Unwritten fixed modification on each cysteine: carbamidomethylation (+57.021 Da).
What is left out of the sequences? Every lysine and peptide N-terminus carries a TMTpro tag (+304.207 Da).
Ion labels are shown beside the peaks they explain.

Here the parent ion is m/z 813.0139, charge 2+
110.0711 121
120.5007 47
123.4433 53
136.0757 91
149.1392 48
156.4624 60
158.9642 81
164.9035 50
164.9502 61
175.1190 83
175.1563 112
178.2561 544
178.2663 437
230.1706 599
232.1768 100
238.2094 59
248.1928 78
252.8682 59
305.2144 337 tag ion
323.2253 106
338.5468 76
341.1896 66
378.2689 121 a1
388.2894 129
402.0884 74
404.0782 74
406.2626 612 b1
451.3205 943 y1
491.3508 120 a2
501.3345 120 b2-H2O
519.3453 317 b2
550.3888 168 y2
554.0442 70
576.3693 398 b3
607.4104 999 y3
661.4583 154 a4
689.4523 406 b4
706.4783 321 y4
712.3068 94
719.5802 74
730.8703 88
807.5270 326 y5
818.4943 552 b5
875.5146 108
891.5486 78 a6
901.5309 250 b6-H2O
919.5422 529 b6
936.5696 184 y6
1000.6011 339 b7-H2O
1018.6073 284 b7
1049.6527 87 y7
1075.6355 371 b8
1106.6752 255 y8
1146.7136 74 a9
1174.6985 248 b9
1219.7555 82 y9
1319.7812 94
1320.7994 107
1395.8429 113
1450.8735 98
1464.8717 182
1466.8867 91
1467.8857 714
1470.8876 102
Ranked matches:
1. TIGLETVGVK [0.99]
Formula: C61[13C]14H131N13[15N]4O21
Calculated monoisotopic mass: 1624.0057 Da
Taxon: Mus musculus
Neutral mass: 1624.013 Da
Order taken from the database: none

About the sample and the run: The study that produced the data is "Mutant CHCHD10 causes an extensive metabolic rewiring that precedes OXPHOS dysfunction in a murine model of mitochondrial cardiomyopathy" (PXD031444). Sample: Mus musculus. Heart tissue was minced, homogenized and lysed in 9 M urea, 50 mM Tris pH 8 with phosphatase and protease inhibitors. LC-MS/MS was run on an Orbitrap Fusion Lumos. Experimental condition: material: heart. The enzyme used for digestion was trypsin. The fragmentation method was HCD, and the measurements were made on Orbitrap Fusion Lumos.